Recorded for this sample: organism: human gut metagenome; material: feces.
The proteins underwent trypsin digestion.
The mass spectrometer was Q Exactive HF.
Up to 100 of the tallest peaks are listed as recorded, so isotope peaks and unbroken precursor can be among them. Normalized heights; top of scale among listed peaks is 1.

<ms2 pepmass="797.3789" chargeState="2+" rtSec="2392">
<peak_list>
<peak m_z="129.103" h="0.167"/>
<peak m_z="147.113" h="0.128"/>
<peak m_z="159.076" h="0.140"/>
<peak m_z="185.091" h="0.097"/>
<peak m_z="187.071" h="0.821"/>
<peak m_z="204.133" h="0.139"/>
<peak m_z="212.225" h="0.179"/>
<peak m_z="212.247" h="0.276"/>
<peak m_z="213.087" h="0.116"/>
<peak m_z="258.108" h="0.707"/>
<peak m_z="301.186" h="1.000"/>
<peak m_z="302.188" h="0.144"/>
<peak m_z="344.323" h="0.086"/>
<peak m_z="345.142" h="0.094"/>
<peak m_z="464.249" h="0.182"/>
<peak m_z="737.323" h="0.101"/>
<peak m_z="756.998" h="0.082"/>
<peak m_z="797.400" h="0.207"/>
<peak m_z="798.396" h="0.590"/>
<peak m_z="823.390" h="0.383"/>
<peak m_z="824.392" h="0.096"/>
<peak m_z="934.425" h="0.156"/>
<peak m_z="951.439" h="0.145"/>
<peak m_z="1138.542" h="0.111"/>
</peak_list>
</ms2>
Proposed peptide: GEAASGGIQSTGNYPGK (prob. 99%)
Molecular formula: C66H104N20O26; Monoisotopic mass: 1592.7431 Da; Precursor error: +0.1 ppm; Measured neutral mass: 1592.743 Da; Order not shown by the fragments: G1-E2, A4-Q9, S10-N13
Annotation: [(129.103, "y1-H2O"), (147.113, "y1"), (159.076, "a2"), (187.071, "b2"), (204.133, "y2"), (258.108, "b3"), (301.186, "y3"), (302.188, "y3 13C"), (464.249, "y4"), (823.390, "y8"), (824.392, "y8 13C"), (934.425, "y9-NH3")]